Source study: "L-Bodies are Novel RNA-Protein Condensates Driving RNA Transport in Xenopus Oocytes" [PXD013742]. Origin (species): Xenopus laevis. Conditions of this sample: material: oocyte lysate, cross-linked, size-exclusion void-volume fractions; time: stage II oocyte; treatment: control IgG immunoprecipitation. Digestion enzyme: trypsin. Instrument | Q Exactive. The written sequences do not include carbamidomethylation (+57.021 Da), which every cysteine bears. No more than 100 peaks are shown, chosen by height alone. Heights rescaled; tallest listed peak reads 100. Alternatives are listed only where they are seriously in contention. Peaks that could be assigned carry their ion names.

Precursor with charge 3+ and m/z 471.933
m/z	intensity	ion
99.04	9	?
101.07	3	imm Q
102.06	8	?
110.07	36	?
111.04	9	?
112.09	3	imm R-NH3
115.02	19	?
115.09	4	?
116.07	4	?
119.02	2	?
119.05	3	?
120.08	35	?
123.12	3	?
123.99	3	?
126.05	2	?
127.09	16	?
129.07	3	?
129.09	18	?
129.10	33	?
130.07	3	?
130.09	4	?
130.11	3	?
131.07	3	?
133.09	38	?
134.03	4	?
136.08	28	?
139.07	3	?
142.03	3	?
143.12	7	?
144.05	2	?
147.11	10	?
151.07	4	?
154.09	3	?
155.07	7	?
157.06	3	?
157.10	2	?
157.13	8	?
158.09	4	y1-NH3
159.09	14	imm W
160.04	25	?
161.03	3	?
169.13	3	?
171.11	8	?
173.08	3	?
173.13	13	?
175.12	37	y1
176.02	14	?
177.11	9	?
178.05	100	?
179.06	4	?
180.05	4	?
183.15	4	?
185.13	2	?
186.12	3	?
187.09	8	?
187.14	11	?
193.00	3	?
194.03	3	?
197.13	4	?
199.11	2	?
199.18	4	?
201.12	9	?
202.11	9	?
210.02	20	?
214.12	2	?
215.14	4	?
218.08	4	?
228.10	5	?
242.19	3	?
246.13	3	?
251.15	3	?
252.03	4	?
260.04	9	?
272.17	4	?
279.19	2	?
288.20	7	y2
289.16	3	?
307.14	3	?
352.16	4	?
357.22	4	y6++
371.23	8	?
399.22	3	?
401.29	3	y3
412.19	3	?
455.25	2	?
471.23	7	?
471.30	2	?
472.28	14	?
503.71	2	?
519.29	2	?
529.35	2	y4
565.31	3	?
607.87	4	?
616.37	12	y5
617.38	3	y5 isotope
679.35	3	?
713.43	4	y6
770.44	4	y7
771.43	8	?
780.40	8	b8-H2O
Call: VWSSALGPSQLLR
Probability: 0.90
PTMs: none
Chemical formula: C64H104N18O18
Calculated monoisotopic mass: 1412.7776 Da
Share of listed intensity explained: 13%
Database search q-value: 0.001
Neutral mass: 1412.777 Da